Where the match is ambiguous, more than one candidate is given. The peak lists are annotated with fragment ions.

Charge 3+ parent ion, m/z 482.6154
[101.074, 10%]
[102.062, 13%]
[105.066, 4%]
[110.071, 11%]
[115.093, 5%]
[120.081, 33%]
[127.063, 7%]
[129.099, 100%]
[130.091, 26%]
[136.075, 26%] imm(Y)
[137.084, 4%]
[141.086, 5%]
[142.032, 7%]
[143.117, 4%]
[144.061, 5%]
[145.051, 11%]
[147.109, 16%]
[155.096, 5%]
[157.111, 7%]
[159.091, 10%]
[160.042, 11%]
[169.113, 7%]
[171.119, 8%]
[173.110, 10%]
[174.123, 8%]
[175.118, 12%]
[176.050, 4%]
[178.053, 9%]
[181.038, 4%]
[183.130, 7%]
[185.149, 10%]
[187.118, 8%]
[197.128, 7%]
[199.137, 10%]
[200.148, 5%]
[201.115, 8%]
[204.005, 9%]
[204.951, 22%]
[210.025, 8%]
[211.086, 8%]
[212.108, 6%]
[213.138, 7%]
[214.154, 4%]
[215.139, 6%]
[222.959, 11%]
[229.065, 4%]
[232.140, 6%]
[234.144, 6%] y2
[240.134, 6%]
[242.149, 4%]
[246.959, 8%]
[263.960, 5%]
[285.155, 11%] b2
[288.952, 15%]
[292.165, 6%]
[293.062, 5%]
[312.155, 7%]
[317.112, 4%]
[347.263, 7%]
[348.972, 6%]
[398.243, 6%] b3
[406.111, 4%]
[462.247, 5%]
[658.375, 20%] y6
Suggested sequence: [+57.0215]-VQIVYKPVDLSK [40%]
Measured neutral mass: 1444.824 Da

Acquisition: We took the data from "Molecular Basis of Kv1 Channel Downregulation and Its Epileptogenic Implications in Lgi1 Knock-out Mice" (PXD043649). Biological source: Mus musculus. Sample details: extract: anti-Kv1.2 immunoprecipitate (CHAPS-solubilised). Proteins were cut into peptides with trypsin. The experiment used Q Exactive as its mass spectrometer.